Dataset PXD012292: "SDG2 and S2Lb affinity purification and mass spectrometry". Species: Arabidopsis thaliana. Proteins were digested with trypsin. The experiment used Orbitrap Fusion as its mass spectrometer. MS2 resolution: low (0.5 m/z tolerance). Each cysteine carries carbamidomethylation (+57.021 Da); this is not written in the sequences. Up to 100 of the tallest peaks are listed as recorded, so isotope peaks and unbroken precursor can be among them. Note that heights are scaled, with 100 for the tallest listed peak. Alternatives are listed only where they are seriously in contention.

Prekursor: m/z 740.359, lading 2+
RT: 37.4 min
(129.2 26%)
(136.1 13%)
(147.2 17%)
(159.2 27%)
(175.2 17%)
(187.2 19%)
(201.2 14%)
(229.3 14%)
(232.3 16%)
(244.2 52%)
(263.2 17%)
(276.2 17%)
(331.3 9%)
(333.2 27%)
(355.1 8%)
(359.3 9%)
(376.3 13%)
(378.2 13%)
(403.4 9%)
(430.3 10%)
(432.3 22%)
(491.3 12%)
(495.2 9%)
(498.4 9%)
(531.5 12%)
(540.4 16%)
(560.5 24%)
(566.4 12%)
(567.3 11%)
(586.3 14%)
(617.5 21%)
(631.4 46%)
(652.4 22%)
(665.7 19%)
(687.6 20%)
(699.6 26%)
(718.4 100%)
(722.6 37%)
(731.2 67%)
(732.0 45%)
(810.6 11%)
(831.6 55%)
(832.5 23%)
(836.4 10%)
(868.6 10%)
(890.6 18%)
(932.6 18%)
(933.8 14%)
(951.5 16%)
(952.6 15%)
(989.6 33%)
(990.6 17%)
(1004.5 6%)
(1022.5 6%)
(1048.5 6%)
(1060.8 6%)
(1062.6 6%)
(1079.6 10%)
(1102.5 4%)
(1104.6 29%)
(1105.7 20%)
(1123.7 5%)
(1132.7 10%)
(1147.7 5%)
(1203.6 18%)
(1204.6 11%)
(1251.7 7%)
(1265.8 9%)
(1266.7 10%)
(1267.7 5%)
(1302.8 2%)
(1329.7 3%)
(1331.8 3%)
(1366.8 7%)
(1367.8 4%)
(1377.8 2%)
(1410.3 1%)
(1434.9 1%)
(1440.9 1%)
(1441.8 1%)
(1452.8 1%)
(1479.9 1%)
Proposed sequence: IDM[Oxidation]DGTLSAQVTGR
Match probability: 99%
Mods: oxidation on M3
Intensity explained: 47%
Bonds covered: 13 of 13
Precursor neutral mass: 1478.703 Da
Order not fixed by the main ion series: none
Peaks accounted for: y1 = 175.2, a2 = 201.2, b2 = 229.3, y2 = 232.3, y3 = 333.2, b3 = 376.3, y4 = 432.3, b4 = 491.3, y10^2+ = 495.2, y5 = 560.5, y12-18^2+ = 617.5, y6 = 631.4, y7 = 718.4, precursor-18^2+ = 731.2, y8 = 831.6, y8 isotope = 832.5, y9 = 932.6, y10 = 989.6, y10 isotope = 990.6, b10 = 1048.5, y11 = 1104.6, y11 isotope = 1105.7, b11 = 1147.7, y12 = 1251.7, y13 = 1366.8, y13 isotope = 1367.8